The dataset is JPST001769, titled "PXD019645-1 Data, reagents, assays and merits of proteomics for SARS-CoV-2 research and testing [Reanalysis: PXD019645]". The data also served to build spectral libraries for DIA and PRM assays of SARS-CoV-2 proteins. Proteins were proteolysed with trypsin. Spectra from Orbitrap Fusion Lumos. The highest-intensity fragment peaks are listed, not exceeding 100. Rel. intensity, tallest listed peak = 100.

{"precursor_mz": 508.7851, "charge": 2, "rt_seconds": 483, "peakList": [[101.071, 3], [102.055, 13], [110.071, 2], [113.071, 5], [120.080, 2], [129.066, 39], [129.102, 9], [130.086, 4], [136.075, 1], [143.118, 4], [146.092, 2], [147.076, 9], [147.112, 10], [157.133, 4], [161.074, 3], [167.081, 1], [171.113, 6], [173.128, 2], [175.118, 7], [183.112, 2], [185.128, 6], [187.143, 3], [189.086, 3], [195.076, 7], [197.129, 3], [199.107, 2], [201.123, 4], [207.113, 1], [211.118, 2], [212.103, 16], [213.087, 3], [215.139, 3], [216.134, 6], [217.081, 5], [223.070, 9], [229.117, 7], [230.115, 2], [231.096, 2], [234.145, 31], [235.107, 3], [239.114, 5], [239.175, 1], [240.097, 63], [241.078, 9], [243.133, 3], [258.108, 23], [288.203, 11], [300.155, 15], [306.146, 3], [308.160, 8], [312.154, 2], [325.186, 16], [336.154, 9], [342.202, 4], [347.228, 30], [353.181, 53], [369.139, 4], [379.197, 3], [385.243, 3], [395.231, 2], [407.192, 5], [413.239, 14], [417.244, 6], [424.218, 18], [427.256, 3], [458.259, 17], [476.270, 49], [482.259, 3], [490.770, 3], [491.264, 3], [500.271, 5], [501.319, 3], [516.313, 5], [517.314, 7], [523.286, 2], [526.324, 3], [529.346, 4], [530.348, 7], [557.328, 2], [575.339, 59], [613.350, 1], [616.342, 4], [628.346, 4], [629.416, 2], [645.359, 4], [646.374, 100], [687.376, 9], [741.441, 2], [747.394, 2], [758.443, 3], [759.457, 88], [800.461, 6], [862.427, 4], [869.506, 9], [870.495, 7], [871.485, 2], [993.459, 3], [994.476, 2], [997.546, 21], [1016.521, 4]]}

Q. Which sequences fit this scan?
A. {"EQLAVELSK": 0.99}

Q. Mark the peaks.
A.
- Q immonium, 101.07
- a1+, 102.06
- y1-H2O+, 129.10
- y1-NH3+, 130.09
- int AV-CO, 143.12
- y1+, 147.11
- int LA-CO, 157.13
- int AV, 171.11
- int LS-CO, 173.13
- int LS-H2O, 183.11
- int LA, 185.13
- int LS, 201.12
- int EL-CO, 215.14
- y2-H2O+, 216.13
- int VE, 229.12
- a2+, 230.12
- y2+, 234.15
- b2-H2O+, 240.10
- b2-NH3+, 241.08
- int EL, 243.13
- b2+, 258.11
- int AVE, 300.16
- int VEL, 342.20
- y3+, 347.23
- b3-H2O+, 353.18
- int LAVE, 413.24
- b4-H2O+, 424.22
- y4-H2O+, 458.26
- y4+, 476.27
- parent-NH3++, 500.27
- b5-H2O+, 523.29
- y5-H2O+, 557.33
- y5+, 575.34
- y6+, 646.37
- y7+, 759.46
- y8-H2O+, 869.51
- y8-NH3+, 870.50

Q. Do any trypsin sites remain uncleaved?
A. Missed cleavages: none.